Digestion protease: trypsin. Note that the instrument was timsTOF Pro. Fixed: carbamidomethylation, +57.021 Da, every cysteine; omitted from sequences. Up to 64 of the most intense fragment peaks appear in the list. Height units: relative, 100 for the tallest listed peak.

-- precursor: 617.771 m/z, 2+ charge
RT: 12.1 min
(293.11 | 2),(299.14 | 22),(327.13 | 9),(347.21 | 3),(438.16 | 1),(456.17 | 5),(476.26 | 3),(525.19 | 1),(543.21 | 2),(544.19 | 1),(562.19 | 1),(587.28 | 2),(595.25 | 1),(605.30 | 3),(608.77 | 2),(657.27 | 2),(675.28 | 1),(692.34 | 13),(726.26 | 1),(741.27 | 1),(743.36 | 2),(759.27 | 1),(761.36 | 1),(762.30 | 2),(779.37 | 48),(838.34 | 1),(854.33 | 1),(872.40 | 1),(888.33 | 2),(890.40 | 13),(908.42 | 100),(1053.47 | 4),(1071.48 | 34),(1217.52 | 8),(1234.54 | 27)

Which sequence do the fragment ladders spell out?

With a charge of 2+, the precursor at m/z 617.771 amounts to 1233.527 Da as a neutral molecule.

y series, read from the C-terminus, starting from water plus a proton (19.018):
y 476.26: +457.24 = an unassigned stretch
y 605.30: +129.04 = E
y 692.34: +87.04 = S
y 779.37: +87.03 = S
y 908.42: +129.05 = E
y 1071.48: +163.06 = Y
From the last y ion to the intact peptide (MH+): 163.05 = Y

b series read N-terminus first; origin at a proton (1.007):
b2 327.13: +326.12 = a gap consistent with Y + Y
b3 456.17: +129.04 = E
b4 543.21: +87.04 = S
b6 759.27: +216.06 = tentatively D + T, or E + S, order unknown
b7 888.33: +129.06 = E
(MH+ - H2O) less the final b ion: 328.19 = an unassigned stretch

Sequence with mass gaps: YYESSEE<328.19>.

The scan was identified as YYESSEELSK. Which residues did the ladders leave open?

- LSK: calculated 328.211, observed 328.19
Peptide mass: 1233.540 Da (calculated).

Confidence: 99%
Peak annotations: 476.26 -> y4, 605.30 -> y5, 692.34 -> y6, 779.37 -> y7, 908.42 -> y8, 1071.48 -> y9, 327.13 -> b2, 456.17 -> b3, 543.21 -> b4, 759.27 -> b6, 888.33 -> b7, 761.36 -> y7-18, 890.40 -> y8-18, 1053.47 -> y9-18, 438.16 -> b3-18, 525.19 -> b4-18, 741.27 -> b6-18, 299.14 -> a2, 608.77 -> prec-18^2, 1234.54 -> prec